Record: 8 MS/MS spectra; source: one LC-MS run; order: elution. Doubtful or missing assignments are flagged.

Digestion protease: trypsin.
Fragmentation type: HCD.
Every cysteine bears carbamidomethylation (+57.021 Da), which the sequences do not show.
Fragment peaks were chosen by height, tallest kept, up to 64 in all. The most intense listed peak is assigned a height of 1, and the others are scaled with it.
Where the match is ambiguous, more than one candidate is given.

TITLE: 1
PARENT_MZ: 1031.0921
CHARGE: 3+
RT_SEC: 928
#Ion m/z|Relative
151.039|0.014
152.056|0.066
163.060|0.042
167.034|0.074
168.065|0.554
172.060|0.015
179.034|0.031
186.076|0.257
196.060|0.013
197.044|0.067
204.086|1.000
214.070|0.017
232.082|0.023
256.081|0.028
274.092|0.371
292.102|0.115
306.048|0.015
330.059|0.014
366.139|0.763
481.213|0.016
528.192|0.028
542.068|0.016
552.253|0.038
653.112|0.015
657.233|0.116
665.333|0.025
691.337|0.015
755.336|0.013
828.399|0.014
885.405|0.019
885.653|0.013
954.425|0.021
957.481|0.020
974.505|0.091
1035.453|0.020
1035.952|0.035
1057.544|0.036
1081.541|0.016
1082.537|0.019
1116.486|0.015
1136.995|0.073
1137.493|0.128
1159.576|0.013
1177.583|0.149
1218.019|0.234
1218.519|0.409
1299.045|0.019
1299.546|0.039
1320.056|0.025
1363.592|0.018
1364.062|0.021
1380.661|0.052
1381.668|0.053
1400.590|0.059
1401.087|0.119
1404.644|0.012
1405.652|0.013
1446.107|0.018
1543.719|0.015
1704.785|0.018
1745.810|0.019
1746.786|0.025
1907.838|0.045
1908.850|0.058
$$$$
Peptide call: N(HexNAc5Hex5NeuAc1)QTHAIYK
Conf.: highly likely
Elemental formula: C124H199N19O71; Monoisotopic mass: 3090.2545 Da; Precursor error: -0.0 ppm; Backbone bonds with an ion: 4 of 7; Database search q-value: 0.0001
Assigned peaks: 168.07 HexNAc-2H2O oxonium; 186.08 HexNAc-H2O oxonium; 204.09 HexNAc oxonium; 274.09 NeuAc-H2O oxonium; 292.10 NeuAc oxonium; 366.14 HexHexNAc oxonium; 481.21 b4; 528.19 Hex2HexNAc oxonium; 552.25 b5; 657.23 HexHexNAcNeuAc oxonium; 665.33 b6; 828.40 b7; 974.51 Y0; 1177.58 Y1; 1380.66 Y2; 1381.67 Y2 isotope; 1704.79 Y4

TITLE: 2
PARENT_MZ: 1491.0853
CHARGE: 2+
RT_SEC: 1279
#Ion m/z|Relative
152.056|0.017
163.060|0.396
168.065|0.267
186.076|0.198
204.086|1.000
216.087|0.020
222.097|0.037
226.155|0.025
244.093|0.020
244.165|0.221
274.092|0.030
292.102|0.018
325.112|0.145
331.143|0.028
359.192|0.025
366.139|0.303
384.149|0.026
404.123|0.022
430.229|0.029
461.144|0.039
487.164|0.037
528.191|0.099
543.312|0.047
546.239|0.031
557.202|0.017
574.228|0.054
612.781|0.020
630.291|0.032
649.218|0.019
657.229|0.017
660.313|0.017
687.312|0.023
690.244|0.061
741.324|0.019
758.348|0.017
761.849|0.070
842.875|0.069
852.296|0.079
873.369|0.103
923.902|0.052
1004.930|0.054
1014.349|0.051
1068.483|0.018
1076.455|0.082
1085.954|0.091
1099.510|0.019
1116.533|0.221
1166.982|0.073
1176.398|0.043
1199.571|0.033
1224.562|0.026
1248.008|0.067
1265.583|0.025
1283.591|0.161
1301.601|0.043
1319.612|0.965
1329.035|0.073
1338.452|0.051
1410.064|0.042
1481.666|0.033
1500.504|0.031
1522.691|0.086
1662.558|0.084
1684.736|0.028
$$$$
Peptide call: NECGILADPK carrying about 1865 Da of N-glycan of unsettled composition
Conf.: highly likely
Assigned peaks: 168.07 HexNAc-2H2O oxonium; 186.08 HexNAc-H2O oxonium; 204.09 HexNAc oxonium; 226.16 y2-H2O; 244.09 b2; 244.17 y2; 331.14 internal CGI; 359.19 y3; 366.14 HexHexNAc oxonium; 404.12 b3; 430.23 y4; 461.14 b4; 528.19 Hex2HexNAc oxonium; 543.31 y5; 557.20 b5-NH3; 574.23 b5; 660.31 Y1++; 687.31 b6; 741.32 b7-NH3; 758.35 b7; 761.85 Y2++; 842.88 Y3++; 873.37 b8; 923.90 Y4++; 1004.93 Y5++; 1116.53 Y0; 1319.61 Y1; 1522.69 Y2; 1684.74 Y3

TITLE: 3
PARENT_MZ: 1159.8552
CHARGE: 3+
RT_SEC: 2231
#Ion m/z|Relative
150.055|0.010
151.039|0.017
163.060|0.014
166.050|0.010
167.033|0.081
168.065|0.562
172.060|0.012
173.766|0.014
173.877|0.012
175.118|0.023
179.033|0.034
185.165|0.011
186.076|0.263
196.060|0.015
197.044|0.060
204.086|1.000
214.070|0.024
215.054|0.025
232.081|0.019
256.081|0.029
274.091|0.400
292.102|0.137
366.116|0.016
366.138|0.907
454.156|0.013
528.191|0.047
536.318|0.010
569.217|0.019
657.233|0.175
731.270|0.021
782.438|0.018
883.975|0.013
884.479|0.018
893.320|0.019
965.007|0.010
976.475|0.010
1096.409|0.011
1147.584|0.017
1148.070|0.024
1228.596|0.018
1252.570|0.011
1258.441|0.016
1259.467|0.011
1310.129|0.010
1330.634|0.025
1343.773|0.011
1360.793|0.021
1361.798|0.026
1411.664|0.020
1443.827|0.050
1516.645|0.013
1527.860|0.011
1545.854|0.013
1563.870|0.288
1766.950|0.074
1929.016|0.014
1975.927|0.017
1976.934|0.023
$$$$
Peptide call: no reliable match

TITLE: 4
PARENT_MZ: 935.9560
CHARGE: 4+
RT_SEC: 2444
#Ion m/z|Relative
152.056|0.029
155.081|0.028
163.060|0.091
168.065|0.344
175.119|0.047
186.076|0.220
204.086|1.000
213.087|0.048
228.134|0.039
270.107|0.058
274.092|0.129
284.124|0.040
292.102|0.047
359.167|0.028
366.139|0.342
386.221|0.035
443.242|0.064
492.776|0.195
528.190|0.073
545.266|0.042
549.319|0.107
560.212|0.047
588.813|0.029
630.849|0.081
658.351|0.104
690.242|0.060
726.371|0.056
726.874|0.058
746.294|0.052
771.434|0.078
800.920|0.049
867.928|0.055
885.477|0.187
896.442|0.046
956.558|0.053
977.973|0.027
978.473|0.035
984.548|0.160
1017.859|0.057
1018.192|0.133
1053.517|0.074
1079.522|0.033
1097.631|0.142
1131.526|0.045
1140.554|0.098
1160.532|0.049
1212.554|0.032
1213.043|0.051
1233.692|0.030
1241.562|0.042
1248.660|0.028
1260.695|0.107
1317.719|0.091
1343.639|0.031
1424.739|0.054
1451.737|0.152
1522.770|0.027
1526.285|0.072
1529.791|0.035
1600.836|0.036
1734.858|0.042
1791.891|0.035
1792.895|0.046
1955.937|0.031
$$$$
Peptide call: RSDSVILNVLYGPDAPTISPLNTSYR with an N-glycan of about 892 Da, composition not settled
Conf.: highly likely
Assigned peaks: 155.08 internal GP; 168.07 HexNAc-2H2O oxonium; 175.12 y1; 186.08 HexNAc-H2O oxonium; 204.09 HexNAc oxonium; 213.09 internal PD; 228.13 internal LN; 270.11 internal GPD; 284.12 internal PDA; 359.17 b3; 366.14 HexHexNAc oxonium; 386.22 b7++; 443.24 b8++; 492.78 b9++; 528.19 Hex2HexNAc oxonium; 545.27 b5; 549.32 b10++; 630.85 b11++; 658.35 b6; 771.43 b7; 800.92 b15++; 885.48 b8; 956.56 a9; 984.55 b9; 1017.86 Y1+++; 1018.19 Y1+++ isotope; 1097.63 b10; 1248.66 y11; 1260.70 b11; 1317.72 b12; 1424.74 Y0++; 1526.29 Y1++; 1529.79 b14; 1600.84 b15

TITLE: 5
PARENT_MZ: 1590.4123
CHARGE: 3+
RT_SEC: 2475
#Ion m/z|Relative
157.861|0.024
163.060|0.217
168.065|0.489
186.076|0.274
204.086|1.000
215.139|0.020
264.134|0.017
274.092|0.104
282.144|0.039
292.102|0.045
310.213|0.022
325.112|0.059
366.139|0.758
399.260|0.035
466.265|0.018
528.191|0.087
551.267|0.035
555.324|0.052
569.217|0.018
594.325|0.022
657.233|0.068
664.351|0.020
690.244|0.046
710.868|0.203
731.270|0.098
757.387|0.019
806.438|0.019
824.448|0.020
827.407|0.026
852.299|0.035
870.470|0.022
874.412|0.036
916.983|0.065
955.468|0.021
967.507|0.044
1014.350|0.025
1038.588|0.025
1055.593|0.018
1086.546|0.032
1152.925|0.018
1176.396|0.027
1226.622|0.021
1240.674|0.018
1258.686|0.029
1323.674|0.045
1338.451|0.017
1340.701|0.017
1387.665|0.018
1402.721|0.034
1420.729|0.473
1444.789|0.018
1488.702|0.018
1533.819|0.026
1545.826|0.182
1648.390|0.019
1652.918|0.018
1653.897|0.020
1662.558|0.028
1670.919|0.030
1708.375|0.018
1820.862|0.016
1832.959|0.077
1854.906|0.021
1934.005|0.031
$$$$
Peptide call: unidentified

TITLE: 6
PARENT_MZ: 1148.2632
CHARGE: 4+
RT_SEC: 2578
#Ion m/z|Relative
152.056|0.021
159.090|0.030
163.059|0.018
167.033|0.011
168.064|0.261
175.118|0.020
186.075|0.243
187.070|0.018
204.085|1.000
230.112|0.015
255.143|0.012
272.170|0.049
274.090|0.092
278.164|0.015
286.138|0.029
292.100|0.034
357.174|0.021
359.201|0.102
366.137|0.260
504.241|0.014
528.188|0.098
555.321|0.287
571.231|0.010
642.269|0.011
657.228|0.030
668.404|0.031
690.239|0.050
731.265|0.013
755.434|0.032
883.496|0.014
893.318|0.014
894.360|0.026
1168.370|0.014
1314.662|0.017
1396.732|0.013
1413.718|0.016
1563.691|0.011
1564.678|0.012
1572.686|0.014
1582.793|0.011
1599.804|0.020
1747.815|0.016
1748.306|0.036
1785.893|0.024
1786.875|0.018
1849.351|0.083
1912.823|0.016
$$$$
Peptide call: DAVAFTCEPETQDATYLWWVNNQSLPVSPR, glycosylated (about 1095 Da of glycan, composition uncertain)
Conf.: highly likely
Assigned peaks: 159.09 immonium W; 168.06 HexNAc-2H2O oxonium; 175.12 y1; 186.08 HexNAc-H2O oxonium; 187.07 b2; 204.09 HexNAc oxonium; 230.11 internal TQ; 255.14 y2-NH3; 272.17 y2; 278.16 y5++; 286.14 b3; 357.17 b4; 359.20 y3; 366.14 HexHexNAc oxonium; 504.24 b5; 528.19 Hex2HexNAc oxonium; 555.32 y5; 571.23 internal PETQD; 642.27 internal PETQDA; 668.40 y6; 755.43 y7; 883.50 y8; 894.36 b8; 1396.73 y12; 1582.79 y13; 1747.82 Y0++; 1748.31 Y0++ isotope; 1849.35 Y1++; 1912.82 b17

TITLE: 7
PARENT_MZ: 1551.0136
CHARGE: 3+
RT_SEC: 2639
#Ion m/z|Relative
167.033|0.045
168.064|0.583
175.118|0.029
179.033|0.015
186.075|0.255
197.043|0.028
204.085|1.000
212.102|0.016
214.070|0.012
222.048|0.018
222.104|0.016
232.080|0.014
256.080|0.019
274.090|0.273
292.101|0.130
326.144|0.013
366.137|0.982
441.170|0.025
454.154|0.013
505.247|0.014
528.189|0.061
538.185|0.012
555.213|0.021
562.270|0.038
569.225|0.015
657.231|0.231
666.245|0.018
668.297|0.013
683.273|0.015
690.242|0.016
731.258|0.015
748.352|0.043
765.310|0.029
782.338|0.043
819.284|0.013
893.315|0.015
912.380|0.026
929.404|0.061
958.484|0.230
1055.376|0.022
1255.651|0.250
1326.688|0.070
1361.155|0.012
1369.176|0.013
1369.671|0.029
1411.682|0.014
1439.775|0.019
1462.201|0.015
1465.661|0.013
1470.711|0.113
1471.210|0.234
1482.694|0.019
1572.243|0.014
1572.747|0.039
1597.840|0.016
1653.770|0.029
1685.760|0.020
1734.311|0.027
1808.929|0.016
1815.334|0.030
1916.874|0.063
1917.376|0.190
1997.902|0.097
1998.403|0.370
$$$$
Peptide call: NPNNDQVFPN(HexNAc4Hex5NeuAc1)GTLAPSIPIWGGSWR
Conf.: highly likely
Elemental formula: C197H300N40O89; Monoisotopic mass: 4650.0179 Da; Precursor error: +0.2 ppm; Backbone bonds with an ion: 15 of 24; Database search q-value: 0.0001
Assigned peaks: 168.06 HexNAc-2H2O oxonium; 175.12 y1; 186.08 HexNAc-H2O oxonium; 204.09 HexNAc oxonium; 212.10 b2; 274.09 NeuAc-H2O oxonium; 292.10 NeuAc oxonium; 326.14 b3; 366.14 HexHexNAc oxonium; 441.17 internal PNND; 505.25 y4; 528.19 Hex2HexNAc oxonium; 538.19 b5-NH3; 555.21 b5; 562.27 y5; 569.23 internal PNNDQ; 657.23 HexHexNAcNeuAc oxonium; 666.25 b6-NH3; 668.30 internal PNNDQV; 683.27 b6; 748.35 y6; 765.31 b7-NH3; 782.34 b7; 912.38 b8-NH3; 929.40 b8; 958.48 y8; 1255.65 y11; 1326.69 y12; 1369.18 Y0++; 1369.67 Y0++ isotope; 1439.78 y13; 1465.66 b14-NH3; 1470.71 Y1++; 1471.21 Y1++ isotope; 1482.69 b14; 1572.24 Y2++; 1572.75 Y2++ isotope; 1597.84 y15; 1734.31 Y4++; 1808.93 y17; 1815.33 Y5++

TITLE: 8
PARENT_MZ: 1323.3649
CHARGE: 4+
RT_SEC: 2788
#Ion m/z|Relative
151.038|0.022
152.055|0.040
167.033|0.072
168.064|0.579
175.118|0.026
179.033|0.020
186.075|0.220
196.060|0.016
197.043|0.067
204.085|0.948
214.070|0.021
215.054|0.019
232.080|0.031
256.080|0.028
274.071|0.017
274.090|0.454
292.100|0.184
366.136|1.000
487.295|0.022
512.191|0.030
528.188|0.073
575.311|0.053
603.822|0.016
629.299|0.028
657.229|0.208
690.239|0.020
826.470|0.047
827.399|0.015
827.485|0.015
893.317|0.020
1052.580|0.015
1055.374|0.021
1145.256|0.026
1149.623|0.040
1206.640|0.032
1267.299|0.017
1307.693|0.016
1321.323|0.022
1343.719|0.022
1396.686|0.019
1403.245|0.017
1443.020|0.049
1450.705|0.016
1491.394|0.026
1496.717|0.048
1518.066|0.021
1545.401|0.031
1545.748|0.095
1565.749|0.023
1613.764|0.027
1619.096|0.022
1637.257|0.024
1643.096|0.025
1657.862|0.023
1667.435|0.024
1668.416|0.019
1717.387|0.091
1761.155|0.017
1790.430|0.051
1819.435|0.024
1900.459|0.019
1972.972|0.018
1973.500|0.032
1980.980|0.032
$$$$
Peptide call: TAGWNVPIGTLRPFLN(HexNAc4Hex5Fuc1NeuAc1)WTGPPEPIEAAVAR
Conf.: highly likely
Elemental formula: C229H357N45O97; Monoisotopic mass: 5289.4386 Da; Precursor error: -1.5 ppm; Backbone bonds with an ion: 7 of 29; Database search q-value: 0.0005
Assigned peaks: 168.06 HexNAc-2H2O oxonium; 175.12 y1; 186.08 HexNAc-H2O oxonium; 204.09 HexNAc oxonium; 274.09 NeuAc-H2O oxonium; 292.10 NeuAc oxonium; 366.14 HexHexNAc oxonium; 487.30 y5; 512.19 HexHexNAcFuc oxonium; 528.19 Hex2HexNAc oxonium; 575.31 y11++; 603.82 y12++; 629.30 b6; 657.23 HexHexNAcNeuAc oxonium; 826.47 y8; 1145.26 Y1+++; 1149.62 y11; 1206.64 y12; 1307.69 y13; 1717.39 Y1++; 1790.43 Y1+Fuc++; 1980.98 Y4++